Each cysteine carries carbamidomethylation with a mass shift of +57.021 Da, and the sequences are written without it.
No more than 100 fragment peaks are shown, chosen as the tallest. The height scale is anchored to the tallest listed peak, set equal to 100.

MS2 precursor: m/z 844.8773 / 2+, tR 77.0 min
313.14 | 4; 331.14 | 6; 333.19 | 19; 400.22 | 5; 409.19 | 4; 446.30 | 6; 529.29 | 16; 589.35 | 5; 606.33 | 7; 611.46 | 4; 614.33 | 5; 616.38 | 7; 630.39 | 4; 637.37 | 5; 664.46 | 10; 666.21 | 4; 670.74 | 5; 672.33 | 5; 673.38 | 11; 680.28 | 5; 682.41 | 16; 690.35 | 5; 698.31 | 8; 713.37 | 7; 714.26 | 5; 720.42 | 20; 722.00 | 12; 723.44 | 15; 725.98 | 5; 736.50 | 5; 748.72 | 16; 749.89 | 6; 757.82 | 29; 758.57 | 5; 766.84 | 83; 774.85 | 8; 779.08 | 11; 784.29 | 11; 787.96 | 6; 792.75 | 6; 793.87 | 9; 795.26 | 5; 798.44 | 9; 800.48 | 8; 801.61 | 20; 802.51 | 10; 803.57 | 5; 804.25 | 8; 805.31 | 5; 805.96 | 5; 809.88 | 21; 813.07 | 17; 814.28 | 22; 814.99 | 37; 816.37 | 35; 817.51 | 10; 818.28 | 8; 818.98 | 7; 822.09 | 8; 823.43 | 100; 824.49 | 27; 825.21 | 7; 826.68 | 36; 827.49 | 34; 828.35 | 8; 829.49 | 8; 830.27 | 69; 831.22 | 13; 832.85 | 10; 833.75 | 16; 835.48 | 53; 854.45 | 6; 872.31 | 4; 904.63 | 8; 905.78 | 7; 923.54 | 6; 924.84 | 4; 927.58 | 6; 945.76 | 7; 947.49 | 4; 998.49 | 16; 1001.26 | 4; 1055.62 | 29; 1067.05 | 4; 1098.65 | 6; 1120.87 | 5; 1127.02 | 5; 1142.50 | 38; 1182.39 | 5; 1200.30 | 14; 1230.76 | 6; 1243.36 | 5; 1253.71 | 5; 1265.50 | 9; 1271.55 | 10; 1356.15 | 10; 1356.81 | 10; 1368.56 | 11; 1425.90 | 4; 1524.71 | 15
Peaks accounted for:
* 333.19 = y3 +SVK
* 446.30 = y4 +I
* 720.42 = y6 +NC
* 835.48 = y7 +D
* 998.49 = y8 +Y
* 1055.62 = y9 +G
* 1142.50 = y10 +S
* 1271.55 = y11 +E
* 723.44 = y13 2+ +SS
* 766.84 = y14 2+ +S
* 331.14 = b3 +(+43.01)-ISS
* 854.45 = b8
* 1243.36 = b11 +DNC
* 589.35 = y5-NH3
* 757.82 = y14-H2O 2+
* 313.14 = b3-H2O
* 400.22 = b4-H2O
* 529.29 = b5-H2O
* 616.38 = b6-H2O
* 673.38 = b7-H2O
* 1524.71 = b14-H2O
Hits:
#1 (+43.01)-ISSSESGYDNCISVK: 80%
Precursor neutral mass: 1687.740 Da

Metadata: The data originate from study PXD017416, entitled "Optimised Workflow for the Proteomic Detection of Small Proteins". The origin of the sample is Bacillus subtilis subsp. subtilis str. 168. Conditions of this sample: strain: 168 trp+; material: cells; extract: Lys-C digest; method: LTQ Orbitrap Elite, CID. The spectra were recorded with CID fragmentation. Expect fragment mass errors of up to 0.5 m/z.